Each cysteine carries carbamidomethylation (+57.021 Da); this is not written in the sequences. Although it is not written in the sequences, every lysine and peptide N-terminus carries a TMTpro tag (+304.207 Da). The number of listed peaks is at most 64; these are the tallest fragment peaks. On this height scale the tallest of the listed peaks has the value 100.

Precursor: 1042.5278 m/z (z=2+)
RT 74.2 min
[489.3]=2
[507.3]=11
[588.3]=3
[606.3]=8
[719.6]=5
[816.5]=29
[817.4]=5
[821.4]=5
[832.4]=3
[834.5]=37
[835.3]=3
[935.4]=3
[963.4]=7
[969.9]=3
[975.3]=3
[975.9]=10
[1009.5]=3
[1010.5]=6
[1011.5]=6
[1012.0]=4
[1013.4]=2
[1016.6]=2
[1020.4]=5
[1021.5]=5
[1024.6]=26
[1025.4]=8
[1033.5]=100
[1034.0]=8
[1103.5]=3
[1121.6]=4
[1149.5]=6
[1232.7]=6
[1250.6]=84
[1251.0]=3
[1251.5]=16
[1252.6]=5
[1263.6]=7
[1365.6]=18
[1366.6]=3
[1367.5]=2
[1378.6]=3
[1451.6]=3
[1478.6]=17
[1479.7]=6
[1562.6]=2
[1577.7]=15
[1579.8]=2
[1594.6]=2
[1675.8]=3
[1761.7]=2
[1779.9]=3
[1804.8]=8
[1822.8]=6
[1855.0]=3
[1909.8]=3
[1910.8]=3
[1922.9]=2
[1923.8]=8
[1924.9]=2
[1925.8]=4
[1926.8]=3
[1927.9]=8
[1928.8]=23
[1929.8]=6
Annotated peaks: 821.4 y7+; 1020.4 b7+; 1263.6 b9+; 1909.8 b15+; 1033.5 precursor-H2O++; 1910.8 b15+ 13C
Suggested sequence: GGPYPFPQDGTVFQNR - tentative, 55%; else none of these - tentative, 45%
Precursor neutral mass: 2083.041 Da

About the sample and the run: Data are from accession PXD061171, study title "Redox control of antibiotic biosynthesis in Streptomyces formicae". The sample was taken from Streptomyces formicae. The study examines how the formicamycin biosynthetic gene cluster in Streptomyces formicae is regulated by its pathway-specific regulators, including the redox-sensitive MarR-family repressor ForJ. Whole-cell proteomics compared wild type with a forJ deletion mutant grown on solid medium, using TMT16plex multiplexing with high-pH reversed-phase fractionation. Digest: trypsin. The measurements used Orbitrap Eclipse as the mass spectrometer and CID for fragmentation. Fragments were measured at unit resolution, so match them within 0.5 m/z.